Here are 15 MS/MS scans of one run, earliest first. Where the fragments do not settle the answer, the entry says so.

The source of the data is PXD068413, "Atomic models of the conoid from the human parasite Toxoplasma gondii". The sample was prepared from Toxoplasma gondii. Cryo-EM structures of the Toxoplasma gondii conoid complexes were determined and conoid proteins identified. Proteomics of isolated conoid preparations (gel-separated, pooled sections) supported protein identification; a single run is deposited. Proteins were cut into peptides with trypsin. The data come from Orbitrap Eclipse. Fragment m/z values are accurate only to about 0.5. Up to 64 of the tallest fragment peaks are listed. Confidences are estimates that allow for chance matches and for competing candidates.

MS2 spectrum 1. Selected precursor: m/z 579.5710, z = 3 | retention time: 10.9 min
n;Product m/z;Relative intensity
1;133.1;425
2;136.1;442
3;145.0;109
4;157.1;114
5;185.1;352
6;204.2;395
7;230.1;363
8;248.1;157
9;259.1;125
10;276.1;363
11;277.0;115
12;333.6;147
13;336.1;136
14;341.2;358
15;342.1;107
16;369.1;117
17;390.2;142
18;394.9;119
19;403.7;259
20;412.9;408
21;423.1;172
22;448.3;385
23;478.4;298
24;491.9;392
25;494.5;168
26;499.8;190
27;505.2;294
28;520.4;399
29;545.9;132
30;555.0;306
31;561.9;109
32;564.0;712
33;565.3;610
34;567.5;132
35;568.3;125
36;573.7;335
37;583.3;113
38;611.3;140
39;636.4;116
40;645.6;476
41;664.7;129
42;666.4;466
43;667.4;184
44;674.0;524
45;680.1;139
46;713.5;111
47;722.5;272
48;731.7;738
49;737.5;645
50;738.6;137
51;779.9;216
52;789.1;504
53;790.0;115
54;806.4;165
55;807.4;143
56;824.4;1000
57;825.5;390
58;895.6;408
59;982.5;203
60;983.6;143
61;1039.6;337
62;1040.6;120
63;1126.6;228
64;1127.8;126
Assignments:
204.2,y2+ +GK
341.2,y3+ +H
478.4,y4+ +H
565.3,y5+ +S
666.4,y6+ +T
737.5,y7+ +A
824.4,y8+ +S
412.9,y8++
895.6,y9+ +A
982.5,y10+ +S
491.9,y10++
1039.6,y11+ +G
520.4,y11++
1126.6,y12+ +S
564.0,y12++
645.6,y13++ +Y
674.0,y14++ +G
731.7,y15++ +N(deam)
789.1,y16++ +D
276.1,b2+ +C(cam)D
611.3,b5+ +N(deam)GY
636.4,y13-H2O++
722.5,y15-H2O++
779.9,y16-H2O++
133.1,a1+
248.1,a2+
448.3,y9++ or b4+
573.7,p-H2O+++
136.1,imm(Y)
667.4,y6+ 13C
738.6,y7+ 13C
825.5,y8+ 13C
983.6,y10+ 13C
1040.6,y11+ 13C
1127.8,y12+ 13C
Potential peptides:
1) C(cam)DN(deam)GYSGSASATSHHGK	80%

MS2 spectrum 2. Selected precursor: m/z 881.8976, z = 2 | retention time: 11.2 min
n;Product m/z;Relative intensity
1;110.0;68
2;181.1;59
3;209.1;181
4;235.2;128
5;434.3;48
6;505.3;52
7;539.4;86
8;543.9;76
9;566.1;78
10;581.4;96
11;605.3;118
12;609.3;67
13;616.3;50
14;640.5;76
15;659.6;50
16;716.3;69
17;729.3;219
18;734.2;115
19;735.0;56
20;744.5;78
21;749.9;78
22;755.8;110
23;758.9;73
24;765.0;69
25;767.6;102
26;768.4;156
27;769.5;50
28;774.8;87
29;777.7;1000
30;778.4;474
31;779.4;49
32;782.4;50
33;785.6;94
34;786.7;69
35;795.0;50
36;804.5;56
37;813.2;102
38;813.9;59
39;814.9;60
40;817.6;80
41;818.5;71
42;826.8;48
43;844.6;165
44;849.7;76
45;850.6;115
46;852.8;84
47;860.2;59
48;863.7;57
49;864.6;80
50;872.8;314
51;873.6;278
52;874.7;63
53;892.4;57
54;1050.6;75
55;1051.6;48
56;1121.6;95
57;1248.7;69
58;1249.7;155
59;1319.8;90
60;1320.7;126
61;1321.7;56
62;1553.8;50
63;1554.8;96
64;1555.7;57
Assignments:
605.3,y7+
892.4,y10+ +N(deam)GD
1050.6,y12+ +AS
1121.6,y13+ +A
1249.7,y15+ +GA
1320.7,y16+ +A
729.3,y17++ +H
1554.8,y18+ +P
777.7,y18++
209.1,b2+ +HA
795.0,b19++
616.3,y15-H2O++
804.5,y19-H2O++
181.1,a2+
872.8,p-H2O++
1051.6,y12+ 13C
1321.7,y16+ 13C
1555.7,y18+ 13C
Potential peptides:
1) HAPHAGAAASN(deam)GDASGAGSR	85%
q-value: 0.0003
Source protein: LsmAD domain-containing protein (TGME49_231440, S8F652)

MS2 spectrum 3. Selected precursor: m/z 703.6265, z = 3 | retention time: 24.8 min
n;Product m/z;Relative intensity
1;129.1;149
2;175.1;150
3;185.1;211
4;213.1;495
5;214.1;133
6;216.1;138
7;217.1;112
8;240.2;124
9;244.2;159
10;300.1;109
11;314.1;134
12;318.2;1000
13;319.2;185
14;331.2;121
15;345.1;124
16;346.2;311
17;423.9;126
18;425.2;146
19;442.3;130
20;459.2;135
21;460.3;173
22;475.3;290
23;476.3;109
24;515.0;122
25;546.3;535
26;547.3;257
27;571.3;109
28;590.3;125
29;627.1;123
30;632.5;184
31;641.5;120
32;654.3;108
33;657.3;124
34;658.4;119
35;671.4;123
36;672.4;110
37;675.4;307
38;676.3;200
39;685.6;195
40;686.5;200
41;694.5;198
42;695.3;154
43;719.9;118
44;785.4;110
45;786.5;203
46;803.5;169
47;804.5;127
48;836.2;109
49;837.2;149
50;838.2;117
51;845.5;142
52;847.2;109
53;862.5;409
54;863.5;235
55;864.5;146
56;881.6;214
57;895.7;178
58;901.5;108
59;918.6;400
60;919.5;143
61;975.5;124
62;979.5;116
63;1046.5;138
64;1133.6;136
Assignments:
175.1,y1+ +R
346.2,y3+ +GN
475.3,y4+ +E
546.3,y5+ +A
675.4,y6+ +E
803.5,y7+ +Q
918.6,y8+ +D
1046.5,y9+ +Q
1133.6,y10+ +S
216.1,b3+ +TGG
345.1,b4+ +E
460.3,b5+ +D
862.5,b9+
657.3,y6-H2O+
785.4,y7-H2O+
786.5,y7-NH3+
442.3,b5-H2O+
571.3,b6-H2O+
901.5,y8-NH3+ or b18-H2O++
975.5,b10+ or y18++
476.3,y4+ 13C
547.3,y5+ 13C
863.5,b9+ 13C
919.5,y8+ 13C
Potential peptides:
1) TGGEDETGDLSQDQEAEGNR selected as M+1	99%
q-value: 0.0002
Source protein: Trypsin domain-containing protein (TGRH88_068130, A0A7J6K0R2)

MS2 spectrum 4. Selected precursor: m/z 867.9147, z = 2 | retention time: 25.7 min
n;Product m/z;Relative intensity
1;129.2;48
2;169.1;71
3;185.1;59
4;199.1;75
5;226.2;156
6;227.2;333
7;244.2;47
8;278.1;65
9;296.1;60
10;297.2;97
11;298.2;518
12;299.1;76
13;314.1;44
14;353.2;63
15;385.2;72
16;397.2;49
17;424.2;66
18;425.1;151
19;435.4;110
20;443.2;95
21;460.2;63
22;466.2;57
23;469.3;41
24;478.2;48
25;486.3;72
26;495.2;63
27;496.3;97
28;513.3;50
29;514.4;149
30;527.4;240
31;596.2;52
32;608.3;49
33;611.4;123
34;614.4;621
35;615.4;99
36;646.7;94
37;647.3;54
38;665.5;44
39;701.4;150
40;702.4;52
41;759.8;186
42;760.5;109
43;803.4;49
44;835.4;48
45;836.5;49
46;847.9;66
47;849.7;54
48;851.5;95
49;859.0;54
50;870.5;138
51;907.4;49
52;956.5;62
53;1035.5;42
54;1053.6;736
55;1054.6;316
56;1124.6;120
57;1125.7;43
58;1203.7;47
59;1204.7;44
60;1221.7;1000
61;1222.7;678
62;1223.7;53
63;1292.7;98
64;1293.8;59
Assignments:
614.4,y6+
701.4,y7+ +S
435.4,y9++ +PA
956.5,y10+ +S
1053.6,y11+ +P
527.4,y11++
1124.6,y12+ +A
1221.7,y13+ +P
1292.7,y14+ +A
646.7,y14++
759.8,y16++ +PQ(deam)
803.4,y17++ +S
314.1,b3+ +ESP
443.2,b4+ +Q(deam)
514.4,b5+ +A
611.4,b6+ +P
129.2,y1-H2O+
851.5,y9-H2O+
1035.5,y11-H2O+
1203.7,y13-H2O+
199.1,b2-H2O+
296.1,b3-H2O+
297.2,b3-NH3+
425.1,b4-H2O+
496.3,b5-H2O+
665.5,b7-NH3+
486.3,a5+
859.0,p-H2O++
615.4,y6+ 13C
702.4,y7+ 13C
1054.6,y11+ 13C
1125.7,y12+ 13C
1222.7,y13+ 13C
1293.8,y14+ 13C
Potential peptides:
1) ESPQ(deam)APAPSPASPGPSEK	90%
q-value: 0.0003
Source protein: Transmembrane protein (TGME49_311230, A0A125YPQ0)

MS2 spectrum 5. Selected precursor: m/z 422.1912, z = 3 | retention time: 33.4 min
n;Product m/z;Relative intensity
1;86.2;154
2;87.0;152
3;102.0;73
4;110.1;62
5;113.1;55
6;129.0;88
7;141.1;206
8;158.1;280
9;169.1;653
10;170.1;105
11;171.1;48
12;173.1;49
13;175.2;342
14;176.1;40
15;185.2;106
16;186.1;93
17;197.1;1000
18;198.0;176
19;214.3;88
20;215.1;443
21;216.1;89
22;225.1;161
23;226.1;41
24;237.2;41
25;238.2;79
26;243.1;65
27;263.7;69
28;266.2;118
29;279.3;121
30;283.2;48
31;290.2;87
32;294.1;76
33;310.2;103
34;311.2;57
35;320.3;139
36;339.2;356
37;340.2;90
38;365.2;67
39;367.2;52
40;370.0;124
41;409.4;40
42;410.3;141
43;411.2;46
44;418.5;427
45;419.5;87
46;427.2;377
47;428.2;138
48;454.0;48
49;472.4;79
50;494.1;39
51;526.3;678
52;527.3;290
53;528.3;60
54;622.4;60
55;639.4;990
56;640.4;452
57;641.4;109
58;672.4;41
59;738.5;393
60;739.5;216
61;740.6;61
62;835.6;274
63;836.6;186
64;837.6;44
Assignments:
175.2,y1+ +R
339.2,y6++
835.6,y8+ +TG
418.5,y8++
454.0,y9++ +A
215.1,b5++
294.1,b7++ +TG
158.1,y1-NH3+
283.2,b3-H2O+
836.6,y8+ 13C
Potential peptides:
1) NEGGATGTSGEQR selected as M+1	75%

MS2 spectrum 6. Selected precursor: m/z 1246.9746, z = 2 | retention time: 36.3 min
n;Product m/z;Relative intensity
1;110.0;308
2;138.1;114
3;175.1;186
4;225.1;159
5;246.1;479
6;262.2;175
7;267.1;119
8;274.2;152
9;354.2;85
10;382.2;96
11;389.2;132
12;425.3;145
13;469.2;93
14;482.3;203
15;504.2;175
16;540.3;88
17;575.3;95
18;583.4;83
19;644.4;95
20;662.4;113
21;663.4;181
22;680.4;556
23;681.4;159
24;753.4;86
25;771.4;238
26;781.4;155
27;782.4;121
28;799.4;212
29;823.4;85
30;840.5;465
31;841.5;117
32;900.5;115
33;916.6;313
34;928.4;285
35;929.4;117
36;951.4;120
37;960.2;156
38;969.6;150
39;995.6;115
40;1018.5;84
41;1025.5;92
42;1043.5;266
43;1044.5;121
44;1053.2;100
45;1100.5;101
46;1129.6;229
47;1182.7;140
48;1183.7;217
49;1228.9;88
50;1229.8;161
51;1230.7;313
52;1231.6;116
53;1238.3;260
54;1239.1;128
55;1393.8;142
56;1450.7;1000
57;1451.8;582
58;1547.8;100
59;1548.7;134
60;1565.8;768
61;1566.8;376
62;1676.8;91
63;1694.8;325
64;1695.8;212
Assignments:
175.1,y1+ +R
262.2,y2+ +S
425.3,y3+ +Y
482.3,y4+ +G
583.4,y5+ +T
680.4,y6+ +P
840.5,y7+ +C(cam)
969.6,y8+ +E
1129.6,y9+ +C(cam)
1230.7,y10+ +T
1393.8,y11+ +Y
1450.7,y12+ +G
1565.8,y13+ +N(deam)
1694.8,y14+ +E
916.6,y15++ +H
960.2,y16++ +S
995.6,y17++ +A
1053.2,y18++ +D
274.2,b2+ +C(cam)I
389.2,b3+ +D
504.2,b4+ +D
575.3,b5+ +A
662.4,b6+ +S
799.4,b7+ +H
928.4,b8+ +E
1043.5,b9+ +N(deam)
1100.5,b10+ +G
663.4,y6-NH3+
823.4,y7-NH3+
1547.8,y13-H2O+
1548.7,y13-NH3+
1676.8,y14-H2O+
644.4,b6-H2O+
781.4,b7-H2O+
1025.5,b9-H2O+
246.1,a2+
771.4,a7+
900.5,a8+
1238.3,p-H2O++
110.0,imm(H)
681.4,y6+ 13C
841.5,y7+ 13C
929.4,b8+ 13C
1044.5,b9+ 13C
1231.6,y10+ 13C
1451.8,y12+ 13C
1566.8,y13+ 13C
1695.8,y14+ 13C
Potential peptides:
1) C(cam)IDDASHEN(deam)GYTC(cam)EC(cam)PTGYSR	99%
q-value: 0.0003

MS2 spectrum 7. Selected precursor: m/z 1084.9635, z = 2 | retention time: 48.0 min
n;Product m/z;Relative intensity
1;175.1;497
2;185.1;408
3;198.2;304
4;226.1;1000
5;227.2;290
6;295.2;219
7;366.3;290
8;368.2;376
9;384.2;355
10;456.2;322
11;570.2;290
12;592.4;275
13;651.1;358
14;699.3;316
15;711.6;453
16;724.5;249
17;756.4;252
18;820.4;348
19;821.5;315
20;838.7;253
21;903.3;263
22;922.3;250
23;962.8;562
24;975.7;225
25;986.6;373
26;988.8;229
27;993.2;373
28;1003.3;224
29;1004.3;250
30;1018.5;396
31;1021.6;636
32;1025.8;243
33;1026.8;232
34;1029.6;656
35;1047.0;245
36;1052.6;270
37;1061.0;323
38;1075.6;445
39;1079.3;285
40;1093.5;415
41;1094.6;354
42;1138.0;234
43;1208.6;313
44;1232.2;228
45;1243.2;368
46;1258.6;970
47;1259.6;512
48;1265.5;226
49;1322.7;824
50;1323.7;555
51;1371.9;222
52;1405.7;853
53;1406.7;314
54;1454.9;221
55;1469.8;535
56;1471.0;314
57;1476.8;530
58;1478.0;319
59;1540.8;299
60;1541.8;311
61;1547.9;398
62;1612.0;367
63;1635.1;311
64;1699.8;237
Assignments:
175.1,y1+ +R
820.4,y7+
1093.5,y10+ +GTD
1208.6,y11+ +D
1265.5,y12+ +G
1322.7,y13+ +G
1469.8,y14+ +F
1540.8,y15+ +A
1612.0,y16+ +A
962.8,y19++ +PQS
699.3,b7+
903.3,b9+ +FG
1094.6,y10+ 13C
1323.7,y13+ 13C
1471.0,y14+ 13C
1541.8,y15+ 13C
Potential peptides:
1) EDPQSAAFGGDGTDENAM(ox)IAR selected as M+1	99%
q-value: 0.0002
Source protein: RING-type domain-containing protein (TGME49_231930, S8GK70)

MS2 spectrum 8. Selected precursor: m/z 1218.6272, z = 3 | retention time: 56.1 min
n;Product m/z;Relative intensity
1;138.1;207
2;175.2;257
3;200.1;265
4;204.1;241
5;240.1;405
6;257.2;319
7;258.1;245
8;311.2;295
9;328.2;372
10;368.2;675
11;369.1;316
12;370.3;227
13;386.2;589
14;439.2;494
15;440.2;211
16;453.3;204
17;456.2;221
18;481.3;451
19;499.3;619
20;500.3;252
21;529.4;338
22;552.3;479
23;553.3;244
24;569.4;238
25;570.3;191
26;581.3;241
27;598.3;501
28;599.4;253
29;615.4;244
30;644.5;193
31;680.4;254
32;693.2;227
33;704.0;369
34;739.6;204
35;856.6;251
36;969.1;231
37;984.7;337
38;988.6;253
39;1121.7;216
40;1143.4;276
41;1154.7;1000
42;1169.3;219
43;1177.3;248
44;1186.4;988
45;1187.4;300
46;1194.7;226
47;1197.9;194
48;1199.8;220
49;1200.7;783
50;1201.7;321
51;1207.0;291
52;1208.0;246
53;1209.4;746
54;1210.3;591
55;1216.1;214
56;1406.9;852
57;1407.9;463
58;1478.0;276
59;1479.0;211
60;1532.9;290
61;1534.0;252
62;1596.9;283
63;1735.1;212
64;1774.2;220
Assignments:
175.2,y1+ +R
615.4,y5+
856.6,y7+ +LQ
984.7,y8+ +Q
1121.7,y9+ +H
1406.9,y12+ +PST
704.0,y12++
1478.0,y13+ +A
739.6,y13++
257.2,b2+ +QQ
328.2,b3+ +A
456.2,b4+ +Q
569.4,b5+ +L
240.1,b2-NH3+
311.2,b3-NH3+
439.2,b4-NH3+
680.4,b6-NH3+
1532.9,b14-H2O+
1216.1,y22++ or b23++
1407.9,y12+ 13C
1534.0,b14-H2O+ 13C
Potential peptides:
1) QQAQLQQAQQAQQAQLQGAQAPSTHQLQAQLQR selected as M+1	70%
2) QQAQLQQAQQAQQAQLQGAQ(deam)APSTHQLQAQLQR	15%
Source protein: AP2 domain transcription factor AP2XI-3 (AP2XI3, S8ERW4)

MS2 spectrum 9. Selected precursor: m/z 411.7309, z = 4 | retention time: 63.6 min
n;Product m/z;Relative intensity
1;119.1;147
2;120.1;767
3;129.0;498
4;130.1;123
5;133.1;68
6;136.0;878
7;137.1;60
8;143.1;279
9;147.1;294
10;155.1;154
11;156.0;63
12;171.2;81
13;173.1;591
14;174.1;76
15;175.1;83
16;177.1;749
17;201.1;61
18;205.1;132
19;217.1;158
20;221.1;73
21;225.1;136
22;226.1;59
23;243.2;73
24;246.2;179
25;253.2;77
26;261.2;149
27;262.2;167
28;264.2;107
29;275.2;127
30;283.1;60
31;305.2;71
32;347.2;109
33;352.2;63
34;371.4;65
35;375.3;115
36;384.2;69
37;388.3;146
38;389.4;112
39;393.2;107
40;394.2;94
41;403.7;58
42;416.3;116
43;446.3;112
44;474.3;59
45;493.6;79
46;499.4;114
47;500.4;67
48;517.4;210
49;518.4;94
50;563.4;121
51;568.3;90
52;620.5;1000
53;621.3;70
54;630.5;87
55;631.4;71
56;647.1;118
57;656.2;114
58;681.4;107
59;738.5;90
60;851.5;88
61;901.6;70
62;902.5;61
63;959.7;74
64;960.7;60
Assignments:
147.1,y1+ +K
275.2,y2+ +K
388.3,y3+ +I
517.4,y4+ +E
630.5,y5+ +I
959.7,y8+ +TDL
656.2,y11++ +N(deam)HV
221.1,b2+ +YG
901.6,b8+
129.0,y1-H2O+
568.3,b5-H2O+
136.0,imm(Y)
518.4,y4+ 13C
Potential peptides:
1) YGIN(deam)HVTDLIEIKK	85%
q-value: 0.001
Source protein: 60S ribosomal protein L7a (RPL7A, A0A125YW75)

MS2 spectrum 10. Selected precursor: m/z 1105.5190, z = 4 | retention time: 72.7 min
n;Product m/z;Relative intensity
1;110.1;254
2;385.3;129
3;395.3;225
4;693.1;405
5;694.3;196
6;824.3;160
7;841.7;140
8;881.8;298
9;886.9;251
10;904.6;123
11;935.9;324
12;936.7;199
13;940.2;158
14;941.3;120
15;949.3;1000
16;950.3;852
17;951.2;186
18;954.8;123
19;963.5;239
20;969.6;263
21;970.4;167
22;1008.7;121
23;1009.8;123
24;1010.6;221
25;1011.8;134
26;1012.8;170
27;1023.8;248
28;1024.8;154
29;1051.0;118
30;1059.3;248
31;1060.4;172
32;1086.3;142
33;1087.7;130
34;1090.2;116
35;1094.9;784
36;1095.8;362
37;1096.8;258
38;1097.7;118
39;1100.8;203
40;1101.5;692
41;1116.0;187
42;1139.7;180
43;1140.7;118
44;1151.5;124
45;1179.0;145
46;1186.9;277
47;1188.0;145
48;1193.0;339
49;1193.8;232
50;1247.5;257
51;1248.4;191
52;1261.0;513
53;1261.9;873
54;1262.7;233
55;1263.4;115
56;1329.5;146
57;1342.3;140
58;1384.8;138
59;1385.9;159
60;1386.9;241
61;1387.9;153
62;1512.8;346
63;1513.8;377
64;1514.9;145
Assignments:
1010.6,y9+
1139.7,y10+ +E
1512.8,y13+ +PFE
1116.0,y20++
1186.9,y22++ +AA
395.3,b3+ +RTH
904.6,b8+
1384.8,b12+
693.1,b12++
824.3,b14++ +YV
881.8,b15++ +D
1023.8,b17++ +HF
1059.3,b18++ +A
1094.9,b19++ +A
1193.0,b21++ +PV
1261.0,b22++ +H
935.9,b25+++ +PGE
1151.5,b10-NH3+ or y21++
1100.8,p-H2O++++
110.1,imm(H)
1011.8,y9+ 13C
1140.7,y10+ 13C
1513.8,y13+ 13C
Potential peptides:
1) RTHPPESVYTTDYVDHFAAPVHPGETPFEESQTSFSPTR selected as M+2	90%
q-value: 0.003
Source protein: Uncharacterized protein (TGRH88_060860, A0A7J6JUE4)

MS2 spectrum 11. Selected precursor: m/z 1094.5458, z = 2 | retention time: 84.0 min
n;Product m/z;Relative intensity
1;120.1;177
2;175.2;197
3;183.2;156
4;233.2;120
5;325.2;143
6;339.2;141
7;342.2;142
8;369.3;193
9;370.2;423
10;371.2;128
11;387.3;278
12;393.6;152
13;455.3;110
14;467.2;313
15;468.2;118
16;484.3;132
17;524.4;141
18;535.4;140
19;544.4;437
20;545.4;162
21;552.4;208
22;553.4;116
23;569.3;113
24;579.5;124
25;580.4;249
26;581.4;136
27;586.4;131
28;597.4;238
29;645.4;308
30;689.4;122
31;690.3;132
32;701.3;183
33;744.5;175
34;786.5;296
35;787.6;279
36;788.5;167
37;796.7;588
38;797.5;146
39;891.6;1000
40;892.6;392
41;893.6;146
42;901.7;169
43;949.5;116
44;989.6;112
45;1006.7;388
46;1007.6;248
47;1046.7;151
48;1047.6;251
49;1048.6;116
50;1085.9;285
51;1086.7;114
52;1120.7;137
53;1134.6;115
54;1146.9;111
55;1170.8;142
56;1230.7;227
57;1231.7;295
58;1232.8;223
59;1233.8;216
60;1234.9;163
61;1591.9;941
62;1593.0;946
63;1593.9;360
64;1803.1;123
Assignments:
175.2,y1+ +R
544.4,y5+
645.4,y6+ +T
744.5,y7+ +V
891.6,y8+ +F
1006.7,y9+ +N(deam)
1591.9,y15+
796.7,y15++
901.7,y17++ +PL
387.3,b4+
484.3,b5+ +P
597.4,b6+ +L
342.2,y3-H2O+
989.6,y9-NH3+
369.3,b4-H2O+
370.2,b4-NH3+
467.2,b5-NH3+
579.5,b6-H2O+
580.4,b6-NH3+
569.3,a6+
1085.9,p-H2O++
120.1,imm(F)
371.2,b4-NH3+ 13C
468.2,b5-NH3+ 13C
545.4,y5+ 13C
892.6,y8+ 13C
1007.6,y9+ 13C
1593.0,y15+ 13C
Potential peptides:
1) QSGNPLPGGFNLN(deam)FVTPSGQR	98%
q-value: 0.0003
Source protein: Apical membrane antigen AMA1 (TGME49_255260, S8GKS3)

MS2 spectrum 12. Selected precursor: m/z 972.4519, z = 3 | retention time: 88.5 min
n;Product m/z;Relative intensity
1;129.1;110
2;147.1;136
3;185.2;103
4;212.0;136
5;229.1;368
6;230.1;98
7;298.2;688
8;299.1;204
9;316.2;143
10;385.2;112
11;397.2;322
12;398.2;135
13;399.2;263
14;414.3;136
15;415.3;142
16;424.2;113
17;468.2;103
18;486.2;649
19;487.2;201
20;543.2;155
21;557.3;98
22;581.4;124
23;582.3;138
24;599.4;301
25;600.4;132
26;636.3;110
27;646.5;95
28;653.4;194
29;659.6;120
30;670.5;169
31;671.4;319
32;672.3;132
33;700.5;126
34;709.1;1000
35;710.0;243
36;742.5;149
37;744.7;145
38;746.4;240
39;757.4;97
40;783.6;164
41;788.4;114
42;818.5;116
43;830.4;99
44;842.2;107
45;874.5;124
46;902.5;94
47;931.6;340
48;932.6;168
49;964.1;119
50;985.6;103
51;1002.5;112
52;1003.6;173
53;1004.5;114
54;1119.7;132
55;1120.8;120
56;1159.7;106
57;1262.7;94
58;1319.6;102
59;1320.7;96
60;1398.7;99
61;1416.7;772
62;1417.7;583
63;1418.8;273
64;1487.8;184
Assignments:
147.1,y1+ +K
298.2,y2+ +C(triox)
399.2,y3+ +T
486.2,y4+ +S
746.4,y6+ +FL
874.5,y7+ +K
1003.6,y8+ +E
1262.7,y11+ +GSD
1319.6,y12+ +G
1416.7,y13+ +P
709.1,y13++
1487.8,y14+ +A
744.7,y14++
1002.5,y18++
229.1,b2+ +NN
316.2,b3+ +S
415.3,b4+ +V
670.5,b7+ +LAA
783.6,b8+ +L
129.1,y1-H2O+
468.2,y4-H2O+
985.6,y8-H2O+
1398.7,y13-H2O+
397.2,b4-H2O+
653.4,b7-NH3+
818.5,b16-H2O++
581.4,b6-H2O+ or y5-H2O+
582.3,b6-NH3+ or y5-NH3+
599.4,y5+ or b6+
487.2,y4+ 13C
1004.5,y8+ 13C
1320.7,y12+ 13C
1417.7,y13+ 13C
Potential peptides:
1) NNSVLAALEDQC(cam)LAPGGSDEKFLSTC(triox)K	85%
Source protein: Myosin-A (O00934)

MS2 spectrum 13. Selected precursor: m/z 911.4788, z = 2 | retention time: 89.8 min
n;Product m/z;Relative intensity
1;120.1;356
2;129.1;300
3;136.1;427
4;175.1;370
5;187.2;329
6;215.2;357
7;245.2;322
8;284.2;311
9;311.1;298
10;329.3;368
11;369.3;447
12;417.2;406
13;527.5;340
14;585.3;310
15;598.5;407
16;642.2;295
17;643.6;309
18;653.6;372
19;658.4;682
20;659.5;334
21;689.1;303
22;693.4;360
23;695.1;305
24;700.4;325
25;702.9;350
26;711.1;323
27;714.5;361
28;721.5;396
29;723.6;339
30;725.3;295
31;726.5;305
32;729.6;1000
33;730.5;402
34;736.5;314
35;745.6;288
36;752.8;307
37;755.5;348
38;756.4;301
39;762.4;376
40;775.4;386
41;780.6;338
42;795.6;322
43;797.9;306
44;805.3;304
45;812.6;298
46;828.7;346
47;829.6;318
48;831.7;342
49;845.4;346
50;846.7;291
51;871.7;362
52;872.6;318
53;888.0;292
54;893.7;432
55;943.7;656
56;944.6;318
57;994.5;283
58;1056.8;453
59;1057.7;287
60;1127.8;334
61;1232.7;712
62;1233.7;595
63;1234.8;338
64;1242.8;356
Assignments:
245.2,y2+ +II
658.4,y6+
729.6,y7+ +A
828.7,y8+ +V
943.7,y9+ +D
1056.8,y10+ +L
1127.8,y11+ +A
1242.8,y12+ +D
215.2,b2+ +LT
417.2,b4+ +SD
994.5,b9+
187.2,a2+
136.1,imm(Y)
659.5,y6+ 13C
730.5,y7+ 13C
944.6,y9+ 13C
1057.7,y10+ 13C
Potential peptides:
1) LTSDYDALDVAN(deam)KIGII	85%
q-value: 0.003
Source protein: Ribosomal protein RPL23A (RPL23A, A0A125YU29)

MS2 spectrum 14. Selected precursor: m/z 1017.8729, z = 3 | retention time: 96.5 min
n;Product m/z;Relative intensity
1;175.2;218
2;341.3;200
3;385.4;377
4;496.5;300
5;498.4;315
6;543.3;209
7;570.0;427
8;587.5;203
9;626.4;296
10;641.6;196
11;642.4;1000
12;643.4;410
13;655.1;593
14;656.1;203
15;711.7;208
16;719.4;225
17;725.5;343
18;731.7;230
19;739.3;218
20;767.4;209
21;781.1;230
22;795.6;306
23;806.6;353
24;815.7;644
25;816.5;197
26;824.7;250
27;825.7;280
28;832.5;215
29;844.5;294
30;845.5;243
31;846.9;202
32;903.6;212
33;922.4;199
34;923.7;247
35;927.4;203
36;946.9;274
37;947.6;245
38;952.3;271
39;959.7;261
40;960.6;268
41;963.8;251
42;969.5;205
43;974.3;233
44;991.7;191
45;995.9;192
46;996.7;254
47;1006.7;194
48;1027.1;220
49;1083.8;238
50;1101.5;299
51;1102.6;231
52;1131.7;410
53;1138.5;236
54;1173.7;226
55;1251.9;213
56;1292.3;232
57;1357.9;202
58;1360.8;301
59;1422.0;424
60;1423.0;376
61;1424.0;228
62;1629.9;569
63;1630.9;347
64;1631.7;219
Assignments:
175.2,y1+ +R
719.4,y7+
832.5,y8+ +L
1131.7,y11+ +LAD
1360.8,y14+ +GGD
731.7,y15++ +T
1629.9,y17+ +PA
815.7,y17++
991.7,b9+
496.5,b9++
570.0,b10++ +M(ox)
1251.9,b11+ +L
626.4,b11++
655.1,b12++ +G
1422.0,b13+ +L
711.7,b13++
795.6,b15++ +PA
960.6,b19++
806.6,y17-H2O++
1423.0,b13+ 13C
1630.9,y17+ 13C
Potential peptides:
1) RPLPSLQQAM(ox)LGLPATGGDLADLLASDASR selected as M+1	90%
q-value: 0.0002
Source protein: PIK3R4 kinase-related protein (Incomplete catalytic triad) (TGME49_310190, S8GCT6)

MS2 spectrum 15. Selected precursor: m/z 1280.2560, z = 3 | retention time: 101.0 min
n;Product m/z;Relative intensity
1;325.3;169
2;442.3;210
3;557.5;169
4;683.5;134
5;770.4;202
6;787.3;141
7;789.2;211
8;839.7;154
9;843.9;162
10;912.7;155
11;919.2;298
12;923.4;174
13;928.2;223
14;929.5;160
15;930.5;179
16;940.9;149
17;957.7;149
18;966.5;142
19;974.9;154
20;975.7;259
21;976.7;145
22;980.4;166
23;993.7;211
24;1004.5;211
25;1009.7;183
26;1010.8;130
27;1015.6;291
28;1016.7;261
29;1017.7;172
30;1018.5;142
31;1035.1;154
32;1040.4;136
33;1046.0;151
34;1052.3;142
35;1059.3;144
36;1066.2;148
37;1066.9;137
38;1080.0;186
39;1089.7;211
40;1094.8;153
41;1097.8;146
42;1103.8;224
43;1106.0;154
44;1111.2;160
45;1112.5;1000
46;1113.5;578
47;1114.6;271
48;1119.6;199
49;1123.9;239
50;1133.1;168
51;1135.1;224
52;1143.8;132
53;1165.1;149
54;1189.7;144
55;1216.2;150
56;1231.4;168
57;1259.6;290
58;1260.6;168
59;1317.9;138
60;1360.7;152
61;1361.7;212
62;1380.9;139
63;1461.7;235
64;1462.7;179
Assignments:
770.4,y7+
1015.6,y10+ +SSA
1112.5,y11+ +P
1259.6,y12+ +F
1360.7,y13+ +T
1461.7,y14+ +T
442.3,b5+
930.5,b9+
1113.5,y11+ 13C
1260.6,y12+ 13C
1462.7,y14+ 13C
Potential peptides:
1) SPSAVQSSWKPVC(cam)YIEEIDSLTTFPSSASC(cam)DSSSK selected as M+1	90%
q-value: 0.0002
Source protein: Uncharacterized protein (TGME49_224700, S8F0H4)